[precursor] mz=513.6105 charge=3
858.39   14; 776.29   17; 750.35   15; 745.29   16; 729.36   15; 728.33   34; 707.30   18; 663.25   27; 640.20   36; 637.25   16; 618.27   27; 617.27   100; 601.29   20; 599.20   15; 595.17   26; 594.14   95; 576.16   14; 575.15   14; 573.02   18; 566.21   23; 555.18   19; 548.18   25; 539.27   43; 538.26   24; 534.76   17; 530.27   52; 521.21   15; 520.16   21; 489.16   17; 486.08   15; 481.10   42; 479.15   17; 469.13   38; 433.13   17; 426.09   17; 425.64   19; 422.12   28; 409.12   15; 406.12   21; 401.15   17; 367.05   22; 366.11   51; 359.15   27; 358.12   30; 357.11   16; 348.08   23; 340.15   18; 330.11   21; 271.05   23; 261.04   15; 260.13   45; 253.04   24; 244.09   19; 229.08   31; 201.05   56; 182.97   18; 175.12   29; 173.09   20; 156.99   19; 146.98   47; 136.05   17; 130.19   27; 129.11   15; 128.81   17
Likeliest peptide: LDLHDISQSGNVIK (prob. 0.99)
Modified residues: none | Theoretical neutral mass: 1537.8100 Da | Precursor mass error: -0.2 ppm | Matched intensity: 39% | Backbone bonds with an ion: 10 of 13 | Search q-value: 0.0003 | Source protein: SnoaL-like domain-containing protein (Tery_0014, Q11AD5) | Protein's organism: Trichodesmium erythraeum | Precursor neutral mass: 1537.810 Da | Order not fixed by the main ion series: L1-D2, L3-H4, G10-N11
Assignments:
617.27 y6
594.14 b5
201.05 a2
530.27 y5
146.98 y1
260.13 y2
640.20 b12 2+
229.08 b2
618.27 y6 isotope
359.15 y3
595.17 b5 isotope
566.21 a5
707.30 b6
776.29 b7-H2O
479.15 b4
745.29 y7
599.20 y11 2+ or y6-H2O

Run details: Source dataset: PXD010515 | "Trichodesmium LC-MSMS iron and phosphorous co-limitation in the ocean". Sample source (organism): Trichodesmium erythraeum IMS101. Proteins extracted, embedded in polyacrylamide tube gel, reduced, alkylated, trypsin digested, peptides extracted; label-free LC-MS/MS on Orbitrap Fusion. The protein sample was treated with trypsin for digestion. Instrument used: Orbitrap Fusion. Low-resolution MS/MS; allow 0.5 m/z on fragment masses.